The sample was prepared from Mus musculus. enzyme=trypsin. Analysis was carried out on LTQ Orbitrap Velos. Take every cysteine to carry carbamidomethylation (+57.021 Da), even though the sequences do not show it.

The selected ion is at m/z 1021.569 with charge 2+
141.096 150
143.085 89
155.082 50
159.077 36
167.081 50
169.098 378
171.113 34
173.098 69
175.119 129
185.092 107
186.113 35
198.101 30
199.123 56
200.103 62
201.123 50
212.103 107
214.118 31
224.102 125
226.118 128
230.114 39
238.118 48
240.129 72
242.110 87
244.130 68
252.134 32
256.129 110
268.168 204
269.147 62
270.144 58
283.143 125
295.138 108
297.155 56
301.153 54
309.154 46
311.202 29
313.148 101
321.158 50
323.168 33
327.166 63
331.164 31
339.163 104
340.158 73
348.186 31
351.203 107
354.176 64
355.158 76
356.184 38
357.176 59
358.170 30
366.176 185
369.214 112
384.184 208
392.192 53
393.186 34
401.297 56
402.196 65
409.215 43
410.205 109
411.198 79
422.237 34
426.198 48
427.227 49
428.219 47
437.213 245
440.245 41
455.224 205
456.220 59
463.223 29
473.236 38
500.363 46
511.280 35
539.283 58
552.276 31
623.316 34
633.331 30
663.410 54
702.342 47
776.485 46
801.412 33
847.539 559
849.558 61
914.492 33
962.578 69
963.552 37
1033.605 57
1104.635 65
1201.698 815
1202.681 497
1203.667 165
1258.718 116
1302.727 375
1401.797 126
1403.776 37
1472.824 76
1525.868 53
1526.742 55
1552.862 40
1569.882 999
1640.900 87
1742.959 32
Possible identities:
* AAGTTAPAVTPAADALYVLLR	99%
Modified residues: none; Chemical formula: C92H152N24O28; Calculated mass: 2041.1208 Da; Share of listed intensity explained: 53%; Bonds covered: 15 of 20; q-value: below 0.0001; Species: Mus musculus; Order not fixed by the main ion series: A1-G3, A15-L16, V18-L20
Labelled peaks: 159.077: internal GT | 169.098: internal AP | 171.113: internal AV | 175.119: y1 | 200.103: b3 | 201.123: internal VT | 212.103: internal AGT-18 | 230.114: internal AGT | 252.134: internal TAP-18 | 268.168: internal PAV | 270.144: internal TAP | 283.143: b4-18 | 301.153: b4 | 331.164: internal AGTT | 355.158: internal PAAD | 369.214: internal PAVT | 384.184: b5-18 | 402.196: b5 | 426.198: internal PAADA | 455.224: b6-18 | 473.236: b6 | 500.363: y4 | 539.283: internal PAADAL | 552.276: b7-18 | 623.316: b8-18 | 663.410: y5 | 847.539: y7 | 962.578: y8 | 1033.605: y9 | 1104.635: y10 | 1201.698: y11 | 1302.727: y12 | 1401.797: y13 | 1472.824: y14 | 1552.862: y15-17 | 1569.882: y15